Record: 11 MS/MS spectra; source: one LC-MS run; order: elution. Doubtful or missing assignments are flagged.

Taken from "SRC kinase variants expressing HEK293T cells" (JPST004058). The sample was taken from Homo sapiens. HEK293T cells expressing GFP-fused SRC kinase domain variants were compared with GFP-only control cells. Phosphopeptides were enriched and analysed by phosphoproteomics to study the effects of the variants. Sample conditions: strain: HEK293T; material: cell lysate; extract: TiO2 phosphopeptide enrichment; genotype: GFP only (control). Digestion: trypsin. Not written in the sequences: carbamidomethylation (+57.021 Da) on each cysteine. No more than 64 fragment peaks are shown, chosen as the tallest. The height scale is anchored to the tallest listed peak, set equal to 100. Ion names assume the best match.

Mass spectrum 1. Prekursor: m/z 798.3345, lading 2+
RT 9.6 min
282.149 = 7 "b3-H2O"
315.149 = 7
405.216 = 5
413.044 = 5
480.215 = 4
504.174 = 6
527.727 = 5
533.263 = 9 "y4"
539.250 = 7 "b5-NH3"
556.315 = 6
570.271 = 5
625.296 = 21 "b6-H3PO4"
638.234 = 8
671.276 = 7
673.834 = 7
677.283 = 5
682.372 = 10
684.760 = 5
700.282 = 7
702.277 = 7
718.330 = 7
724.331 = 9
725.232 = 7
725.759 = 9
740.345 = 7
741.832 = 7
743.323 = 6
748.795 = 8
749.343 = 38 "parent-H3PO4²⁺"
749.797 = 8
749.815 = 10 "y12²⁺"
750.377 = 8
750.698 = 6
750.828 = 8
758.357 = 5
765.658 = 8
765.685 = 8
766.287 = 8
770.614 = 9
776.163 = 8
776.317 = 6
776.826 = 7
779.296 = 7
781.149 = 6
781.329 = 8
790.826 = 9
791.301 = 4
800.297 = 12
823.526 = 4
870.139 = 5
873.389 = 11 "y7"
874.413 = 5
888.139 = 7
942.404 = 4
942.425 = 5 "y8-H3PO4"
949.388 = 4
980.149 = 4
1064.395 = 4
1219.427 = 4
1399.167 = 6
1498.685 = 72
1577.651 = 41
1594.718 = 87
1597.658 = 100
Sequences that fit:
- PTTQQS(+79.97)PQDEQEK: probable
From protein: Vacuolar protein sorting-associated protein 35 (VPS35, Q96QK1)

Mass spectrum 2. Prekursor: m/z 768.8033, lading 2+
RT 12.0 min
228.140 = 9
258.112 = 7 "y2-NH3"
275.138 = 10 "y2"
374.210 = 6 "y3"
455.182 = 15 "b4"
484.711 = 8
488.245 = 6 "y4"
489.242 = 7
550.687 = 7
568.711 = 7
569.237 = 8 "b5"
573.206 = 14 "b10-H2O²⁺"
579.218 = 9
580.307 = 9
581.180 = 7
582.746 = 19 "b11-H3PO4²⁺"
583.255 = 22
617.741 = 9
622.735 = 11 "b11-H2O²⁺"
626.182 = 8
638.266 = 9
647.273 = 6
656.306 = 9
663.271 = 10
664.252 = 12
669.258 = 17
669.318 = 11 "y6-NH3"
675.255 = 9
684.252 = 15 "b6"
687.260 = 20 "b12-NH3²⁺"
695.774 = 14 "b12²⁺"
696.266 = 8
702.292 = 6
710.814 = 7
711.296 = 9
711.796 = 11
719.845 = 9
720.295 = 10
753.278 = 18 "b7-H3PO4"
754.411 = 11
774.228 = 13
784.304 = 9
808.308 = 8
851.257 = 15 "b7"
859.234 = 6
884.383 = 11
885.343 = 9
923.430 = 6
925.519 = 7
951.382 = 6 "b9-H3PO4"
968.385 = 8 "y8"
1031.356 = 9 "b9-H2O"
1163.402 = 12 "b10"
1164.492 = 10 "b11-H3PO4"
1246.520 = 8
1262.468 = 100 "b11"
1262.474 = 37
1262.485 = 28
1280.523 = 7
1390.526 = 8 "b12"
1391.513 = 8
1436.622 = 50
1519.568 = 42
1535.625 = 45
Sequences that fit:
- HSTENDS(+79.97)PTNVQQ: confident
From protein: Protein farnesyltransferase/geranylgeranyltransferase type-1 subunit alpha (FNTA, P49354)

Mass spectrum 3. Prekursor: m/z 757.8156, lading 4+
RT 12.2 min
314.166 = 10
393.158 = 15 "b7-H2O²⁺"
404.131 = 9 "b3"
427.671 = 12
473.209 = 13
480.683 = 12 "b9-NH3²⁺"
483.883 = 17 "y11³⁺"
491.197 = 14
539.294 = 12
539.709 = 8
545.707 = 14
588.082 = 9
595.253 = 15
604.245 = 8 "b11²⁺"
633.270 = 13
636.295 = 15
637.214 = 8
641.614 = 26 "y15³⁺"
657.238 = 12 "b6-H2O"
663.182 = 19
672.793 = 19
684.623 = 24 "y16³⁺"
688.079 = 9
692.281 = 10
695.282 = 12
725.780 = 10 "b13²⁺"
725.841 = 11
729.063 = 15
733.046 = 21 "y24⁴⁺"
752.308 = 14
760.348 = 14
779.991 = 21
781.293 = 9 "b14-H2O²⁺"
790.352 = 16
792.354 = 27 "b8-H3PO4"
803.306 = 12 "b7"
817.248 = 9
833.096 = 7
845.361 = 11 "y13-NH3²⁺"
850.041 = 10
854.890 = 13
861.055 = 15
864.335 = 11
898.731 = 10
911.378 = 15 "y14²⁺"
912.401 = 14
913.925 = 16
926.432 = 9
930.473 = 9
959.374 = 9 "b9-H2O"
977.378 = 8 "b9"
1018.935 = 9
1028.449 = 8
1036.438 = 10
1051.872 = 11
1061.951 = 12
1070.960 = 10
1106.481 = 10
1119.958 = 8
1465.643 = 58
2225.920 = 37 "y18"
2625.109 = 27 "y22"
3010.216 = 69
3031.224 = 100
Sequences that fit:
- VHS(+79.97)PSSQSSETDQENEREQS(+79.97)PEKPR: likely
- VHS(+79.97)PSSQSS(+79.97)ETDQENEREQSPEKPR: unlikely
- VHS(+79.97)PSSQSSET(+79.97)DQENEREQSPEKPR: unlikely
Same sequence; the site is what is uncertain.
From protein: Msx2-interacting protein (SPEN, Q96T58)

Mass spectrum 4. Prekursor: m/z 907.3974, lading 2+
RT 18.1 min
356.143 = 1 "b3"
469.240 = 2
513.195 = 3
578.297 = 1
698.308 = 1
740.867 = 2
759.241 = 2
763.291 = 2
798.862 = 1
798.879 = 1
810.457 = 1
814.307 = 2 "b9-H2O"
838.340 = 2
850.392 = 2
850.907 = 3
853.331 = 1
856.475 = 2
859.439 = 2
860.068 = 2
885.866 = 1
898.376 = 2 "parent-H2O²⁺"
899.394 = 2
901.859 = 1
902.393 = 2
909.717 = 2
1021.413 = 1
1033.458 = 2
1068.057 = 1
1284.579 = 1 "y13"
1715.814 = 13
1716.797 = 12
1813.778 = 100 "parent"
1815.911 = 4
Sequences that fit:
- MSHSSSGSASLSQVS(+79.97)PGK: unlikely
- MSHSSSGS(+79.97)ASLSQVSPGK: unlikely
- MSHSSSGSAS(+79.97)LSQVSPGK: unlikely
- MSHSSS(+79.97)GSASLSQVSPGK: unlikely
Same sequence; the site is what is uncertain.

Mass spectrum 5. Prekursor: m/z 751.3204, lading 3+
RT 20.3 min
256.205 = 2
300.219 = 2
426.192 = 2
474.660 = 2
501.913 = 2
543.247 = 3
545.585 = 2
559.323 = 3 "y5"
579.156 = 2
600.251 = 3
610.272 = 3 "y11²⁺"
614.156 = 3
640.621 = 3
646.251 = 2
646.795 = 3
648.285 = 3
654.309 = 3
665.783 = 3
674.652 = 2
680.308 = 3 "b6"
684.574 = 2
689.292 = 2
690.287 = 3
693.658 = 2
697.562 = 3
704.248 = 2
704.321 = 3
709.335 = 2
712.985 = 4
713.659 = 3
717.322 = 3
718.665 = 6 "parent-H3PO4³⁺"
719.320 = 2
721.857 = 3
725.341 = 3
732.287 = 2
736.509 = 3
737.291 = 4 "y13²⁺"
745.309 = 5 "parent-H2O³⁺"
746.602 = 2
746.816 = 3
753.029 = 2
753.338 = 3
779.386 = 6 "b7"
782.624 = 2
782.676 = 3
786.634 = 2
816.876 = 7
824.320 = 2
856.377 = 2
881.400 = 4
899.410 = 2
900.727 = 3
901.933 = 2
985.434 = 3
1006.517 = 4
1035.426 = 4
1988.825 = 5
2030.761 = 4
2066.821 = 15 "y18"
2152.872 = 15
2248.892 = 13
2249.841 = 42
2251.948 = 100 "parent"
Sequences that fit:
- GKPMEHVSS(+79.97)PCDSNSSSLPR: likely
- GKPMEHVS(+79.97)SPCDSNSSSLPR: unlikely
Same sequence; the site is what is uncertain.

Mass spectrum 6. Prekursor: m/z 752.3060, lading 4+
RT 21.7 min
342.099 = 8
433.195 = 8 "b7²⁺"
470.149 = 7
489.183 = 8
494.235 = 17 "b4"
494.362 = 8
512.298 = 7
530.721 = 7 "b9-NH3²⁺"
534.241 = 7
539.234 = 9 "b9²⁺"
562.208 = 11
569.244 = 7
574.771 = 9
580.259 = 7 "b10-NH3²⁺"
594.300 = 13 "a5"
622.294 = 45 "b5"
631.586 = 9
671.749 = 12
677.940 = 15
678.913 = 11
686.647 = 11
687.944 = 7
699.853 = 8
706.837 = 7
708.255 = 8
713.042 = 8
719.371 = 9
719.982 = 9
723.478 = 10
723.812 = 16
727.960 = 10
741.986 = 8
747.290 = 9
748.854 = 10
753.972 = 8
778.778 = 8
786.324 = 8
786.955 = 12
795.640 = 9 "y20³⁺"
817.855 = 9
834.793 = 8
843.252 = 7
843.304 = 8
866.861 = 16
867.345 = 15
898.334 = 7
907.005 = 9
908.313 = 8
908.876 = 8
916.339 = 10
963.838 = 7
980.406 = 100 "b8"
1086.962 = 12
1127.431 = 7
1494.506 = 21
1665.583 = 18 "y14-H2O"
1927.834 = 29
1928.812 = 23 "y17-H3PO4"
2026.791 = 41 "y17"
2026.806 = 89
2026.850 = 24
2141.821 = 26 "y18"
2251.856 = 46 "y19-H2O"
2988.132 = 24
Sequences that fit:
- HQEVQDQDPVFQGSDSSGY(+79.97)QS(+79.97)DHKK: unlikely
- HQEVQDQDPVFQGSDS(+79.97)SGYQS(+79.97)DHKK: unlikely
- HQEVQDQDPVFQGS(+79.97)DSSGYQS(+79.97)DHKK: unlikely
- HQEVQDQDPVFQGSDSS(+79.97)GYQS(+79.97)DHKK: unlikely
Same sequence; the site is what is uncertain.

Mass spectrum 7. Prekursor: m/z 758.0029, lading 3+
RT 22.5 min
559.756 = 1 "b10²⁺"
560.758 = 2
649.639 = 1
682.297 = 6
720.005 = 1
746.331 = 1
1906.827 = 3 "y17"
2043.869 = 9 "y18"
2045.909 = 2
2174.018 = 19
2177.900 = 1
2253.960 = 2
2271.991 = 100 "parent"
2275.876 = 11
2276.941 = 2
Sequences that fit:
- VEHGSGLTRT(+79.97)PSSEEIS(+79.97)PTK: unlikely
- VEHGS(+79.97)GLTRTPSSEEIS(+79.97)PTK: unlikely
- VEHGSGLT(+79.97)RTPSSEEIS(+79.97)PTK: unlikely
Same sequence; the site is what is uncertain.

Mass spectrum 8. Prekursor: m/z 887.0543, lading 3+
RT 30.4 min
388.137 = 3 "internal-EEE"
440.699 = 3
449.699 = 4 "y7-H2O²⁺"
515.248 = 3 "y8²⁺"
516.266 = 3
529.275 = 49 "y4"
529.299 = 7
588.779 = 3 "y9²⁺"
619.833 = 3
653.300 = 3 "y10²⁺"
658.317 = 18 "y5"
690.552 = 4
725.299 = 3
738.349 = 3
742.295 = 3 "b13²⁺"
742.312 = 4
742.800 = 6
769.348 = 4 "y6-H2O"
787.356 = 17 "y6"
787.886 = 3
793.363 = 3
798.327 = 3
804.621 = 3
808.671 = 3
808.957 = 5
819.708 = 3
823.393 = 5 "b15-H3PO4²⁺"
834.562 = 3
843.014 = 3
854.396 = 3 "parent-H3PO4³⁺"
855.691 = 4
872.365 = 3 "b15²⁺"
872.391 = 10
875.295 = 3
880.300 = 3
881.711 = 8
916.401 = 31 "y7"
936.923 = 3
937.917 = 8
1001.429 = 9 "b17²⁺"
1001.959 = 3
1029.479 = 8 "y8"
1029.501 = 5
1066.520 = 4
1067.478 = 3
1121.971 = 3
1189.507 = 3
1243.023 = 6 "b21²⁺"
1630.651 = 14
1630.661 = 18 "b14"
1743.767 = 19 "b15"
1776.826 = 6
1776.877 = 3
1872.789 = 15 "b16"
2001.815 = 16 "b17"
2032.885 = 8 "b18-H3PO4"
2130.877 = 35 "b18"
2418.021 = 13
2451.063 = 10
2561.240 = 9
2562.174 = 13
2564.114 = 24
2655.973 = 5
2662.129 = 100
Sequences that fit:
- LESTARPSESS(+79.97)EEFLEEEPEQR: unlikely
- LESTARPSES(+79.97)SEEFLEEEPEQR: unlikely
- LESTARPS(+79.97)ESSEEFLEEEPEQR: unlikely
- LES(+79.97)TARPSESSEEFLEEEPEQR: unlikely
Same sequence; the site is what is uncertain.

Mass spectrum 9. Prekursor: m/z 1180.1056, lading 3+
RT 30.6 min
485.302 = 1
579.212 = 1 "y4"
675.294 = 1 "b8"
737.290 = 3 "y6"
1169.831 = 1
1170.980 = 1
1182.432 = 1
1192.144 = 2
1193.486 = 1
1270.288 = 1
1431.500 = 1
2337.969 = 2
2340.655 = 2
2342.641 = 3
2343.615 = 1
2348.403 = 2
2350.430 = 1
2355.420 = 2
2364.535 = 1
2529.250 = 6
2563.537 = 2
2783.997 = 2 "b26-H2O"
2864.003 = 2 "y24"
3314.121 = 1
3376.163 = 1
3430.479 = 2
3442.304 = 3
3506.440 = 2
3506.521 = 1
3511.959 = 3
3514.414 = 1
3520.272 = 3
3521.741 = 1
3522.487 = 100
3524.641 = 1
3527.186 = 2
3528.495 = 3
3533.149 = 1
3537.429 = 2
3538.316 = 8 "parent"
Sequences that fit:
- GPTSSSSAPEEEEEDDSEEEDLADS(+79.97)VGTEDCR: possible
- GPTSSSSAPEEEEEDDS(+79.97)EEEDLADSVGTEDCR: unlikely
Same sequence; the site is what is uncertain.

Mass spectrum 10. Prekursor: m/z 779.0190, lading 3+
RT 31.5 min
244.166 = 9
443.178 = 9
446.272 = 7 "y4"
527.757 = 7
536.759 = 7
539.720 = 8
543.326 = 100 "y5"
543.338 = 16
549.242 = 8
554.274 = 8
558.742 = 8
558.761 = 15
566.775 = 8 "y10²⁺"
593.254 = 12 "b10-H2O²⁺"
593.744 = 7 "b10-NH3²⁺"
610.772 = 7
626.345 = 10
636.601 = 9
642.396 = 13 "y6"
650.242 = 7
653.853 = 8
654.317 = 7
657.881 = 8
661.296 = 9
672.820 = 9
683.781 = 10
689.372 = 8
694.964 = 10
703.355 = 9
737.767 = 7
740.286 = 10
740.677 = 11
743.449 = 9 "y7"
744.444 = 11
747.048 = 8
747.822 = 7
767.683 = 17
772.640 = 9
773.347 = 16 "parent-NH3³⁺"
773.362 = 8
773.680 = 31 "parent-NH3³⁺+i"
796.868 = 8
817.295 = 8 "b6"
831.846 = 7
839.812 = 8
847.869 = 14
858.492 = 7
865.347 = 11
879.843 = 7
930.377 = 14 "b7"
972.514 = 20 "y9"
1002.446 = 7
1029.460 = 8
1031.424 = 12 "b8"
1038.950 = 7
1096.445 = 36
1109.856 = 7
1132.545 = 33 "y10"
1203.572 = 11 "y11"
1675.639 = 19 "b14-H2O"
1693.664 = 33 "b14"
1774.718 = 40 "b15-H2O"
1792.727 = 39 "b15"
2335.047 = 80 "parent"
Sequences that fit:
- TRSY(+79.97)DNLTTACDNTVPLASR: possible
- TRS(+79.97)YDNLTTACDNTVPLASR: unlikely
- T(+79.97)RSYDNLTTACDNTVPLASR: unlikely
Same sequence; the site is what is uncertain.
From protein: Phosphatidylinositol-3,5-bisphosphate 3-phosphatase MTMR3 (MTMR3, Q13615)

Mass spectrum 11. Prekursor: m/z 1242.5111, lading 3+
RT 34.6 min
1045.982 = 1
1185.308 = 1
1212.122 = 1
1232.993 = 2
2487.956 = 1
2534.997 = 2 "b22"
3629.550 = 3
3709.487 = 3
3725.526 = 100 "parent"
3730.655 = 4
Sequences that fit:
- ESIAESKS(+79.97)PEMSM(+15.99)QEDCISDIAPMQTDEQTNK: unlikely
- ESIAESKSPEM(+15.99)SMQEDCIS(+79.97)DIAPMQTDEQTNK: unlikely
- ESIAESKSPEMSM(+15.99)QEDCIS(+79.97)DIAPMQTDEQTNK: unlikely
- ESIAES(+79.97)KSPEMSM(+15.99)QEDCISDIAPMQTDEQTNK: unlikely
Same sequence; the site is what is uncertain.